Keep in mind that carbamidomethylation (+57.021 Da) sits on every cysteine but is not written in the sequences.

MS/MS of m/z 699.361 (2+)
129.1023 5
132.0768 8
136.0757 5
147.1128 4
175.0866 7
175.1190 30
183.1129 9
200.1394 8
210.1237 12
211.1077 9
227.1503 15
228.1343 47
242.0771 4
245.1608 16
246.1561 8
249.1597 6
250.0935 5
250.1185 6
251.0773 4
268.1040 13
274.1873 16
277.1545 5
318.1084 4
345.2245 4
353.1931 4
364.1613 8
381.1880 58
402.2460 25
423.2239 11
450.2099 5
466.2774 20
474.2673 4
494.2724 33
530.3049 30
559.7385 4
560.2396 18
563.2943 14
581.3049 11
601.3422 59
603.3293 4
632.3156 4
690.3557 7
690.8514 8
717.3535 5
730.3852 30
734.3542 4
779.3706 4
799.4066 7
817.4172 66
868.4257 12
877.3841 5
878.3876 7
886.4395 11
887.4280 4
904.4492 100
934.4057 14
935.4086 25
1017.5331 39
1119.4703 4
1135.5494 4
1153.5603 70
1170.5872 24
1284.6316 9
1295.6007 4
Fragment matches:
y1+ 175.1190
a2+ 200.1394
b2-H2O+ 210.1237
b2-NH3+ 211.1077
b2+ 228.1343
int. NH[Oxidation] 268.1040
y2+ 274.1873
a3+ 353.1931
b3-NH3+ 364.1613
b3+ 381.1880
y3+ 402.2460
a4+ 466.2774
b4+ 494.2724
y4+ 530.3049
b5-H2O+ 563.2943
b5+ 581.3049
y5+ 601.3422
precursor-H2O++ 690.3557
precursor-NH3++ 690.8514
y6+ 730.3852
b7-H2O+ 779.3706
y7-H2O+ 799.4066
y7+ 817.4172
y8-H2O+ 886.4395
y8-NH3+ 887.4280
y8+ 904.4492
y9+ 1017.5331
y10-NH3+ 1153.5603
y10+ 1170.5872
y11+ 1284.6316
Candidate: LNH[Oxidation]LSSEAQQVR (fairly high)
Modifications: oxidation on H3
Elemental formula: C57H96N20O21
Share of listed intensity explained: 76%
Cleavages seen: 11 of 11
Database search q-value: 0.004
Species: Sulfurospirillum multivorans
Observed mass: 1396.707 Da
Order taken from the database: none

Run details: Species listed for the study: Sulfurospirillum multivorans and Sulfurospirillum cavolei NBRC 109482. Proteomics of Sulfurospirillum multivorans and Sulfurospirillum cavolei to study fermentative hydrogen production. Cells were grown on pyruvate alone (fermentation) or pyruvate with fumarate as electron acceptor (respiration), and their proteomes were compared to identify the hydrogenase and enzymes involved in fermentation. Experimental condition: material: cells; extract: crude extract, short SDS gel cleanup. The enzyme used for digestion was trypsin. Fragmentation by HCD; spectra measured on Orbitrap Fusion.